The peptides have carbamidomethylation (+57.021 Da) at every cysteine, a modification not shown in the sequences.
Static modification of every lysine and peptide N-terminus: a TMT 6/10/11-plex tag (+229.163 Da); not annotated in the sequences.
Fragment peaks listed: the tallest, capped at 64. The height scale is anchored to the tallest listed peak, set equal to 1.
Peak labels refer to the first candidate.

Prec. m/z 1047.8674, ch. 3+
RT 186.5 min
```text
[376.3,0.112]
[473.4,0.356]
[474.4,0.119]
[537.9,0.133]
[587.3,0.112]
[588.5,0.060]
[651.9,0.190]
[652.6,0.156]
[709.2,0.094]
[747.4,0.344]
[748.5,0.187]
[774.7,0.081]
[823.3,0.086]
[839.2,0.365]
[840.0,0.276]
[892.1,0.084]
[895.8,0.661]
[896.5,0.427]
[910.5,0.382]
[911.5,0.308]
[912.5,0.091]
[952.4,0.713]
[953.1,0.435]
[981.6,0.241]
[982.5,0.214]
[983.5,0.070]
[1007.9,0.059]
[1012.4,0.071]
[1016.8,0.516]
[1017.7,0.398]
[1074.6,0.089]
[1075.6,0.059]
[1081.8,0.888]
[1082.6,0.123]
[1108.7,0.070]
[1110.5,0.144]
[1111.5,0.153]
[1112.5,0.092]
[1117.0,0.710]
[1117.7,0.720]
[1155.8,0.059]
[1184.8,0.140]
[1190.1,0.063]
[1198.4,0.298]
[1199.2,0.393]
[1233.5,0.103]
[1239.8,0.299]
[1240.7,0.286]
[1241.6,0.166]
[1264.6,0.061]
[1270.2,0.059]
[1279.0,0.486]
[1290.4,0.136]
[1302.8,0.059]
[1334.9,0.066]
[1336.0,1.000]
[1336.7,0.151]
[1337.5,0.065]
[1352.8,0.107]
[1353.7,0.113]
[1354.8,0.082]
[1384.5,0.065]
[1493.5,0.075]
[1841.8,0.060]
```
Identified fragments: 376.3 [y1 +K], 473.4 [y2 +P], 587.3 [y3 +N], 747.4 [y4 +C], 910.5 [y5 +Y], 981.6 [y6 +A], 1110.5 [y7 +E], 1239.8 [y8 +E], 1352.8 [y9 +I], 1074.6 [b5], 537.9 [b5^2], 1302.8 [b7 +LD], 651.9 [b7^2], 709.2 [b8^2 +N], 774.7 [b9^2 +M], 839.2 [b10^2 +E], 895.8 [b11^2 +L], 952.4 [b12^2 +I], 1016.8 [b13^2 +E], 1117.0 [b15^2 +EA], 1198.4 [b16^2 +Y], 474.4 [y2 13C], 748.5 [y4 13C], 1075.6 [b5 13C], 1240.7 [y8 13C], 1353.7 [y9 13C]
Sequences that fit:
1. GKWEDLDNMELIEEAYCNPK, probability 0.99
Modifications: only the fixed ones
Chemical formula: C130[13C]12H220N29[15N]3O43S2
Monoisotopic mass: 3140.5767 Da
Mass error: +1.2 ppm
Bonds covered: 14 of 19
From protein: Protein mono-ADP-ribosyltransferase PARP12 (PARP12, Q9H0J9)
Position in protein: 307-326
Order not shown by the fragments: G1-D5, L6-D7

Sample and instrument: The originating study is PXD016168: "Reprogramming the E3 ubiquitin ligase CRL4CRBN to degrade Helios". The specimen is from Homo sapiens. The sample: run type: fraction series; strain: Jurkat; material: cells; health: T-cell acute lymphoblastic leukemia cell line; time: 4 hours; tmt channels: vehicle (DMSO) x3, ALV1 1 µM, ALV2 1 µM; fraction: 23. Cleaved with trypsin. Instrument and fragmentation method: Orbitrap Fusion Lumos, CID. Low-resolution MS/MS; allow 0.5 m/z on fragment masses.